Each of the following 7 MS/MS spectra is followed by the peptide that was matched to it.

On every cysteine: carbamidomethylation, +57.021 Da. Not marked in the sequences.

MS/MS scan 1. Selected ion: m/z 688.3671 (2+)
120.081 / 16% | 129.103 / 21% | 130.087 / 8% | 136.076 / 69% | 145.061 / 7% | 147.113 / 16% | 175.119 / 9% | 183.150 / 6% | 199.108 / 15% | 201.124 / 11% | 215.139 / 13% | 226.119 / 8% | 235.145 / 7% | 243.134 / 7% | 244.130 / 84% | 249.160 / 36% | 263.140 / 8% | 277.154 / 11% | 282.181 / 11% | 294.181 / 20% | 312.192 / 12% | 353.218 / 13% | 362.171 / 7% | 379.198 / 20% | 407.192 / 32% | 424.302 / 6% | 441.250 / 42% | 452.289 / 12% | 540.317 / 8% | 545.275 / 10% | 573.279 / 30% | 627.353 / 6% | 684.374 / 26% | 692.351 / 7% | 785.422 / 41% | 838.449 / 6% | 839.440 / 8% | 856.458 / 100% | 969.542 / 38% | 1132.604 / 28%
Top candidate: SGVYIATGSVFFK (0.99)
Elemental formula: C66H98N14O18
Protein match: APP protein (app, Q50JB7)
Taxon: Sordaria macrospora
Observed mass: 1374.720 Da
Stretches of unproven order: S1-G2
Explained peaks: 856.458 -> y8, 244.130 -> b3, 136.076 -> imm(Y), 441.250 -> y3, 785.422 -> y7, 969.542 -> y9, 407.192 -> b4, 1132.604 -> y10, 684.374 -> y6, 129.103 -> y1-H2O, 294.181 -> y2, 379.198 -> a4, 147.113 -> y1, 120.081 -> imm(F), 277.154 -> y2-NH3, 130.087 -> y1-NH3, 263.140 -> int. VY, 540.317 -> y4, 226.119 -> b3-H2O, 235.145 -> int. VY-CO, 145.061 -> b2, 838.449 -> y8-H2O, 627.353 -> y5

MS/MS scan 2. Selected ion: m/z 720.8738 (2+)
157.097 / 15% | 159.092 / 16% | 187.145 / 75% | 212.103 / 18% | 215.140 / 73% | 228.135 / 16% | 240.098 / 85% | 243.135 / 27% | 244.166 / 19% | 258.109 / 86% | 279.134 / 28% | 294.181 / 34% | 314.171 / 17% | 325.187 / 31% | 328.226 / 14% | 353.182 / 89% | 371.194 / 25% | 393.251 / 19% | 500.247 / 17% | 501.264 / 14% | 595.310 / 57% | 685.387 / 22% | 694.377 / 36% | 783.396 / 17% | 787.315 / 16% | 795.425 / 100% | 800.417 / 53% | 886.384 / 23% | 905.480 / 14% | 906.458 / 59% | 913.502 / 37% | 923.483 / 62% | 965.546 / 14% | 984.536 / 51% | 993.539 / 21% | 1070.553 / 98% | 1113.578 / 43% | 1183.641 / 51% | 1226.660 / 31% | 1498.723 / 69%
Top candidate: EQLFQTVSDVFK (0.99)
Elemental formula: C66H101N15O21
Protein match: Histidine--tRNA ligase, mitochondrial (SMACR_05873, A0A8S8ZJA7)
Taxon: Sordaria macrospora
Observed mass: 1439.733 Da
Stretches of unproven order: E1-Q2, S8-D9, F11-K12
Explained peaks: 795.425 -> y7, 1070.553 -> y9, 353.182 -> b3-H2O, 258.109 -> b2, 240.098 -> b2-H2O, 923.483 -> y8, 906.458 -> y8-NH3, 595.310 -> y5, 1183.641 -> y10, 694.377 -> y6, 294.181 -> y2, 371.194 -> b3, 393.251 -> y3, 500.247 -> b4-H2O, 905.480 -> y8-H2O

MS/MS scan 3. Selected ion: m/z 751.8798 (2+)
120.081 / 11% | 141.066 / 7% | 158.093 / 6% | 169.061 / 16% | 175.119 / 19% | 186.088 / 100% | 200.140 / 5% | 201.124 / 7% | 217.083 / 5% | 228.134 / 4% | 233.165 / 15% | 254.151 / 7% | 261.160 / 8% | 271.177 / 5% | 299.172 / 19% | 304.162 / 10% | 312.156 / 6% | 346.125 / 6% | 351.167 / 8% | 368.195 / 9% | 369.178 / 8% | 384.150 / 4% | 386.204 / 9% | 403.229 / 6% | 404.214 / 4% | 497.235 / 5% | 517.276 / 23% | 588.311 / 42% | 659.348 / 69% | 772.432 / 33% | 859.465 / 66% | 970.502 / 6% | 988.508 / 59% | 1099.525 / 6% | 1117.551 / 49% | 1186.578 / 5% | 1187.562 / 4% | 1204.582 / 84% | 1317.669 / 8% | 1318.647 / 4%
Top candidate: ANLSEESLAANVER (0.90)
Elemental formula: C61H103N19O25
Protein match: 60S ribosomal protein L13 (SMACR_12601, A0A8S8ZXY5)
Taxon: Sordaria macrospora
Observed mass: 1501.745 Da
Stretches of unproven order: A1-N2
Explained peaks: 186.088 -> b2, 1204.582 -> y11, 659.348 -> y6, 859.465 -> y8, 988.508 -> y9, 1117.551 -> y10, 588.311 -> y5, 772.432 -> y7, 517.276 -> y4, 175.119 -> y1, 299.172 -> b3, 169.061 -> b2-NH3, 304.162 -> y2, 368.195 -> b4-H2O, 386.204 -> b4, 1317.669 -> y12, 369.178 -> b4-NH3, 201.124 -> int. LS, 346.125 -> int. SEE, 970.502 -> y9-H2O, 403.229 -> y3, 158.093 -> a2, 497.235 -> b5-H2O, 217.083 -> int. SE, 1186.578 -> y11-H2O, 200.140 -> int. NL-CO, 271.177 -> a3, 228.134 -> int. NL, 1187.562 -> y11-NH3

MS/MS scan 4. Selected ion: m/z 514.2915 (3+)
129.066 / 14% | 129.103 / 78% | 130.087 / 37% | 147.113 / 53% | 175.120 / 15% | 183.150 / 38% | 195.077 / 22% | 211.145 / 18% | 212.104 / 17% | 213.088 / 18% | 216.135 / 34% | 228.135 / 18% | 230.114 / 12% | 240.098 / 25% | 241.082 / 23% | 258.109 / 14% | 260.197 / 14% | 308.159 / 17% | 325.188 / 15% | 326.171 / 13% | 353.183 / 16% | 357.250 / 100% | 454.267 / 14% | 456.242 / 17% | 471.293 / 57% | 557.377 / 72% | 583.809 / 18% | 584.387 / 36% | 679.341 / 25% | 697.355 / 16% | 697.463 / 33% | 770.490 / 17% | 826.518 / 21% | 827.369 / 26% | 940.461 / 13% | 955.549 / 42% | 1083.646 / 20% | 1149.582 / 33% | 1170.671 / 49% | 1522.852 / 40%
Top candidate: QEISKEELLNPIK (0.99)
Elemental formula: C68H117N17O23
Protein match: Inorganic pyrophosphatase (SMACR_00229, A0A8S9A903)
Taxon: Sordaria macrospora
Observed mass: 1539.853 Da
Stretches of unproven order: Q1-E2
Explained peaks: 357.250 -> y3, 129.103 -> y1-H2O, 471.293 -> y4, 147.113 -> y1, 1170.671 -> y10, 955.549 -> y8, 183.150 -> int. PI-CO, 130.087 -> y1-NH3, 216.135 -> int. SK, 697.463 -> y6, 240.098 -> b2-H2O, 241.082 -> b2-NH3, 1083.646 -> y9, 583.809 -> b10-H2O^2, 228.135 -> int. LN, 211.145 -> int. PI, 212.104 -> int. NP, 697.355 -> b6-H2O, 353.183 -> b3-H2O, 325.188 -> int. LNP, 454.267 -> y4-NH3, 260.197 -> y2, 258.109 -> b2, 940.461 -> b8-NH3, 230.114 -> a2

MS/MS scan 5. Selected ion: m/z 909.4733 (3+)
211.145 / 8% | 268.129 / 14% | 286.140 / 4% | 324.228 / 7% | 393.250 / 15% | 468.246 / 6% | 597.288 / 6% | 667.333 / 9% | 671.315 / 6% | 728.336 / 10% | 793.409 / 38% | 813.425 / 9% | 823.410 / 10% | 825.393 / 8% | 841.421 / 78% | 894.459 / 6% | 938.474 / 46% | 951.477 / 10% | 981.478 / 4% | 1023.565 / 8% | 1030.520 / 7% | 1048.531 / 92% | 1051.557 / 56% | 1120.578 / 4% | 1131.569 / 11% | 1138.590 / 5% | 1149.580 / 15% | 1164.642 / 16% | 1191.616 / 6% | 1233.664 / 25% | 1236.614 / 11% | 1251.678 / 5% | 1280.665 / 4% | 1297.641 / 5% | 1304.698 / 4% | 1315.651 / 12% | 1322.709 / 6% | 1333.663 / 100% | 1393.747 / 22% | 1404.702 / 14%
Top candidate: LGHSEFGLPILSAAPSTPGTPVESSFK (0.99)
Elemental formula: C124H192N30O39
Protein match: Biotin carboxylase (SMACR_09567, A0A8S8ZG96)
Taxon: Sordaria macrospora
Observed mass: 2725.398 Da
Stretches of unproven order: L1-F6, P21-V22, S24-K27
Explained peaks: 1333.663 -> y13, 1048.531 -> y10, 841.421 -> b8, 1051.557 -> b10, 938.474 -> b9, 793.409 -> y7, 1233.664 -> b12-H2O, 1393.747 -> b14, 1164.642 -> b11, 1149.580 -> y11, 268.129 -> int. PST-H2O, 1404.702 -> y14, 1315.651 -> y13-H2O, 1131.569 -> y11-H2O, 1236.614 -> y12, 728.336 -> b7, 823.410 -> b8-H2O, 951.477 -> y9, 667.333 -> y13^2, 813.425 -> a8, 211.145 -> int. LP, 1023.565 -> a10, 1030.520 -> y10-H2O, 324.228 -> int. LPI, 671.315 -> b6, 597.288 -> y5, 1322.709 -> b13, 468.246 -> y4, 894.459 -> y8, 1251.678 -> b12, 286.140 -> int. PST, 1304.698 -> b13-H2O

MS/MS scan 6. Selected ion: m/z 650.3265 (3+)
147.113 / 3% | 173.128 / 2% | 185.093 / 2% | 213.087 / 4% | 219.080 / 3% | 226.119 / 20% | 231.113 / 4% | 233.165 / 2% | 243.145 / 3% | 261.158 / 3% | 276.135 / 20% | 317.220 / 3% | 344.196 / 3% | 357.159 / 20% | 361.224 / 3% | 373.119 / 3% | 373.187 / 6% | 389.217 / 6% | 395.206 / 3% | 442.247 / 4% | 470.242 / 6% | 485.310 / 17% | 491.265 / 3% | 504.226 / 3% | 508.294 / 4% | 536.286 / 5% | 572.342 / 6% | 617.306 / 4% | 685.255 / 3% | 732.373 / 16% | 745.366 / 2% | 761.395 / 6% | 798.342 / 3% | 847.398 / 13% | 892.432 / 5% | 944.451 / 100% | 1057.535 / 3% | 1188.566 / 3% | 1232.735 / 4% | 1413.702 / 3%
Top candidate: GAFLFPQMIPDCSPAGLK (0.99)
Elemental formula: C89H137N21O24S2
Observed mass: 1947.958 Da
Stretches of unproven order: G1-F3, P6-Q7, P14-A15, G16-L17
Explained peaks: 944.451 -> y9, 357.159 -> int. PQM, 226.119 -> int. PQ, 276.135 -> b3, 485.310 -> y5, 732.373 -> y7, 847.398 -> y8, 389.217 -> b4, 761.395 -> b7, 373.187 -> int. FPQ, 572.342 -> y6, 470.242 -> int. PQMI, 536.286 -> b5, 892.432 -> b8, 213.087 -> int. PD, 508.294 -> a5, 361.224 -> a4, 504.226 -> int. FPQM, 1188.566 -> y11, 261.158 -> int. FL, 317.220 -> y3, 1413.702 -> y13, 147.113 -> y1, 1057.535 -> y10, 373.119 -> int. PDC, 185.093 -> int. SP, 233.165 -> int. FL-CO

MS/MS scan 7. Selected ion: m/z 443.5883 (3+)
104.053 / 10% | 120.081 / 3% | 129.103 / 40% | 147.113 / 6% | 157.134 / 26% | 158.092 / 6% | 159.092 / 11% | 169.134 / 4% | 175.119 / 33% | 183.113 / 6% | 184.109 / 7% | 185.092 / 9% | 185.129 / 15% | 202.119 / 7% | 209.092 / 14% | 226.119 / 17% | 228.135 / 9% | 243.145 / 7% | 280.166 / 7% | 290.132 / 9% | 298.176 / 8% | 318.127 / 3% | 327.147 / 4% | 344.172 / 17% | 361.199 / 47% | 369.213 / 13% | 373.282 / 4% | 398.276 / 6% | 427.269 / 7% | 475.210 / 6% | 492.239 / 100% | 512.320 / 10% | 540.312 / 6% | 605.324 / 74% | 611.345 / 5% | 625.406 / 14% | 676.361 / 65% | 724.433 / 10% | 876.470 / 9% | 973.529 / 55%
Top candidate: LNKPSIALMWR (0.99)
Elemental formula: C61H101N17O14S
Protein match: 6-phosphogluconate dehydrogenase, decarboxylating (SMACR_02832, A0A8S9A005)
Taxon: Sordaria macrospora
Observed mass: 1327.743 Da
Stretches of unproven order: L1-N2
Explained peaks: 492.239 -> y3, 605.324 -> y4, 676.361 -> y5, 973.529 -> y8, 361.199 -> y2, 175.119 -> y1, 157.134 -> int. IA-CO, 344.172 -> y2-NH3, 185.129 -> int. IA, 369.213 -> int. PSIA, 159.092 -> imm(W), 104.053 -> imm(M), 512.320 -> a5, 724.433 -> b7, 185.092 -> int. PS, 228.135 -> b2, 290.132 -> int. MW-CO, 876.470 -> y7, 298.176 -> int. PSI, 280.166 -> int. PSI-H2O, 243.145 -> int. NK, 540.312 -> b5, 158.092 -> y1-NH3, 475.210 -> y3-NH3, 318.127 -> int. MW

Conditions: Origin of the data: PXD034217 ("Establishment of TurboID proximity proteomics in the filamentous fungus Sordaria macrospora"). Biological source: Sordaria macrospora. For digestion, trypsin was used. Run on Q Exactive HF. Where isotope peaks gave a fragment's charge, it was converted to its singly charged m/z.